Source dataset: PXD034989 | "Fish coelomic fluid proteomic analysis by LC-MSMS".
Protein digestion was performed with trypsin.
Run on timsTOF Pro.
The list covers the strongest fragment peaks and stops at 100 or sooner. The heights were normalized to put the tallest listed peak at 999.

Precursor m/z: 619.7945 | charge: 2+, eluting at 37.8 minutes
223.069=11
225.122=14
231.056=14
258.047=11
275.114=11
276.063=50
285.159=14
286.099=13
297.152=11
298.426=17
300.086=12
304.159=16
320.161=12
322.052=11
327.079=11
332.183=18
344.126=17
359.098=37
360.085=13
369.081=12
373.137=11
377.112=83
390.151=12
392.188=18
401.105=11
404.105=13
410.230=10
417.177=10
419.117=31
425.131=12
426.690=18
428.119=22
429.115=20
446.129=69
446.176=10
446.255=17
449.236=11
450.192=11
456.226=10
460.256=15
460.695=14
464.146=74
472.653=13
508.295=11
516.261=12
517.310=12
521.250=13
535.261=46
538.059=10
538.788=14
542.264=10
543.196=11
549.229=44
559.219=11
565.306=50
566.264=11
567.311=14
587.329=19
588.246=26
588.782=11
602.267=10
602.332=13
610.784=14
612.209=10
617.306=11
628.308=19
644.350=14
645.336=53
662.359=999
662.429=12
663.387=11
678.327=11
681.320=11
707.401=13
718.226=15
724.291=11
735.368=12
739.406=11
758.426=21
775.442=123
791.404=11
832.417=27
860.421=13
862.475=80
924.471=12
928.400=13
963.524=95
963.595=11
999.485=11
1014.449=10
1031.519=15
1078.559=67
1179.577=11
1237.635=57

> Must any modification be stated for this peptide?
Yes (carbamidomethylation on C1).

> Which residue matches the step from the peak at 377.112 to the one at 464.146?
With a residue mass of 87.032, serine (S) matches the gap of 87.034.

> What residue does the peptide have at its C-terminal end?
R, that is, arginine.

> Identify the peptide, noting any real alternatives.
#1 C[+57.0215]DTSIPGVYAR (high, 99%)

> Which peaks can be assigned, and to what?
508.30 is y4 | 565.31 is y5 | 662.36 is y6 | 775.44 is y7 | 862.48 is y8 | 963.52 is y9 | 1078.56 is y10 | 276.06 is b2 | 377.11 is b3 | 464.15 is b4 | 392.19 is y3-17 | 645.34 is y6-17 | 758.43 is y7-17 | 359.10 is b3-18 | 446.13 is b4-18 | 559.22 is b5-18 | 610.78 is prec-18^2 | 320.16 is int(GVY)

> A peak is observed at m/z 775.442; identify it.
The signal at m/z 775.442 corresponds to y7, namely the last 7 residues (IPGVYAR), charge 1+.

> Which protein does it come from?
chymotrypsin (ctrb.3, A0A6P6KIV5, Carassius auratus), residues 240 to 250 (not unique: other genes encoding it, 3).

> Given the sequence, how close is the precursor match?
Calculated m/z: 619.7953; error: -1.4 ppm.

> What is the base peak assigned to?
Peak at m/z 662.359, assigned y6: the last 6 residues (PGVYAR), charge 1+.